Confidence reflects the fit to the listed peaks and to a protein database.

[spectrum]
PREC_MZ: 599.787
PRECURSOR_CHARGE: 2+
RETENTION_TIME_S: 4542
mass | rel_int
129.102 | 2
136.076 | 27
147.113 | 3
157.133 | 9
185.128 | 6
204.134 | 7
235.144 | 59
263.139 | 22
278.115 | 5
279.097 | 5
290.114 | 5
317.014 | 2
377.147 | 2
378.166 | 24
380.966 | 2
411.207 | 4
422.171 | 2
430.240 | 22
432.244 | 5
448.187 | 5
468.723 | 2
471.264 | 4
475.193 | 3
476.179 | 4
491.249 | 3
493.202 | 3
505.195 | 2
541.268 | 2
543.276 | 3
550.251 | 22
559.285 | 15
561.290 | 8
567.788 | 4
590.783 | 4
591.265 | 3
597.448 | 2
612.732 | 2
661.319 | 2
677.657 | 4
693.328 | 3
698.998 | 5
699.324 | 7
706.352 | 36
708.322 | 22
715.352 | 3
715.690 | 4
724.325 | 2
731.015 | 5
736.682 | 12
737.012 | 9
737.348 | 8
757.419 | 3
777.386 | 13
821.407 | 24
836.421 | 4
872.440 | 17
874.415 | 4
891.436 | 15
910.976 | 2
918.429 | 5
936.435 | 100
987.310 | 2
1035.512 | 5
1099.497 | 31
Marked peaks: 147.113: y1+, 204.134: y2+, 432.244: y3+, 561.290: y4+, 708.322: y5+, 821.407: y6+, 411.207: y6++, 936.435: y7+, 468.723: y7++, 1099.497: y8+, 550.251: y8++, 263.139: b2+, 378.166: b3+, 491.249: b4+, 129.102: y1-H2O+, 543.276: y4-H2O+, 872.440: y7-CH4SO+, 918.429: y7-H2O+, 235.144: a2+, 567.788: precursor-CH4SO++, 590.783: precursor-H2O++, 279.097: internal-YD, 505.195: internal-M[Oxidation]EK[Succinyl], 136.076: Imm-Y
Top hit: VYDLM[Oxidation]EK[Succinyl]GK
Confidence: 0.99
Modified residues: oxidation on M5 and succinylation on K7 | Formula: C52H83N11O19S | Matched intensity: 62% | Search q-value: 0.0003 | Order not fixed by the main ion series: none

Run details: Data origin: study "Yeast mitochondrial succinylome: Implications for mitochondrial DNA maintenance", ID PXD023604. Material from Saccharomyces cerevisiae was analysed. The digest was prepared with trypsin. Fragmentation was carried out by HCD, with LTQ Orbitrap Elite as the instrument.